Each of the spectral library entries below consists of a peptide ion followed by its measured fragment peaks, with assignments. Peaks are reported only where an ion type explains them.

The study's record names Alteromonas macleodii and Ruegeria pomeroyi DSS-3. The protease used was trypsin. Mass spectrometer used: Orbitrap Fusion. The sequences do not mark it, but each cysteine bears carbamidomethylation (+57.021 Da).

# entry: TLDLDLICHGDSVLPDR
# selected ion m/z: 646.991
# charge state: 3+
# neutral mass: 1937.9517
{175.119, 20} = y1
{187.144, 100} = a2
{201.123, 16} = int LD-CO
{213.086, 4} = int PD
{215.139, 22} = b2
{229.117, 15} = int LD
{246.126, 3} = int IC-CO
{274.119, 4} = int IC
{298.097, 3} = int CH
{330.166, 13} = b3
{344.145, 24} = int DLD
{370.169, 4} = y3-NH3
{387.198, 22} = y3
{457.228, 11} = int LDLD
{498.245, 7} = y9²⁺
{500.285, 7} = y4
{578.262, 9} = y10²⁺
{634.805, 5} = y11²⁺
{635.309, 5} = y11²⁺ isotope
{686.382, 12} = y6
{691.348, 7} = y12²⁺
{748.860, 7} = y13²⁺
{749.364, 9} = y13²⁺ isotope
{805.398, 4} = y14²⁺
{805.906, 5} = y14²⁺ isotope
{858.430, 20} = y8
{862.914, 15} = y15²⁺
{863.417, 18} = y15²⁺ isotope
{995.491, 16} = y9
{1155.519, 19} = y10
{1268.601, 5} = y11
{1269.606, 6} = y11 isotope
Match probability: 0.98